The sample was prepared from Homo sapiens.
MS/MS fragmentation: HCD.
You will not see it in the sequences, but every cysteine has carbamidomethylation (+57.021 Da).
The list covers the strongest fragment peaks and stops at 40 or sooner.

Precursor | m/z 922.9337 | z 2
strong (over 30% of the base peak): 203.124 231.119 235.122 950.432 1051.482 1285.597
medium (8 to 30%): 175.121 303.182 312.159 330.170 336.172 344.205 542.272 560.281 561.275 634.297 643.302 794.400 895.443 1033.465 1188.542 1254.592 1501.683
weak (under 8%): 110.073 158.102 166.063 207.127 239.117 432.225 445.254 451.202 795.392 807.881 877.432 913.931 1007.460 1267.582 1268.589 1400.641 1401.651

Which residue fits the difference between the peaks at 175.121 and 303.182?
The separation is 128.061, consistent with glutamine (Q) at residue mass 128.059.

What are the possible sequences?
1. MVLTDPHTPYEEEQR | confident

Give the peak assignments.
175.121: y1 | 303.182: y2 | 432.225: y3 | 561.275: y4 | 950.432: y7 | 1051.482: y8 | 1188.542: y9 | 1285.597: y10 | 643.302: y10^2+ | 1501.683: y12 | 807.881: y13^2+ | 231.119: b2 | 344.205: b3 | 445.254: b4 | 560.281: b5 | 794.400: b7 | 895.443: b8 | 1033.465: y8-H2O | 1267.582: y10-H2O | 634.297: y10-H2O^2+ | 542.272: b5-H2O | 877.432: b8-H2O | 203.124: a2 | 913.931: p-H2O^2+ | 207.127: int(PH-CO) | 235.122: int(PH) | 239.117: int(HT) | 312.159: int(LTD-H2O) | 330.170: int(LTD) | 336.172: int(PHT) | 451.202: int(TDPH) | 110.073: H immonium | 1268.589: y10-H2O iso1

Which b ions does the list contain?
b2, b3, b4, b5, b7 and b8.

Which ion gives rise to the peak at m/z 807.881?
The peak at m/z 807.881 is the ion y13^2+, which here means the last 13 residues (LTDPHTPYEEEQR), charge 2+.

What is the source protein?
Interleukin-17 receptor A (IL17RA, Q96F46), residues 773 to 787.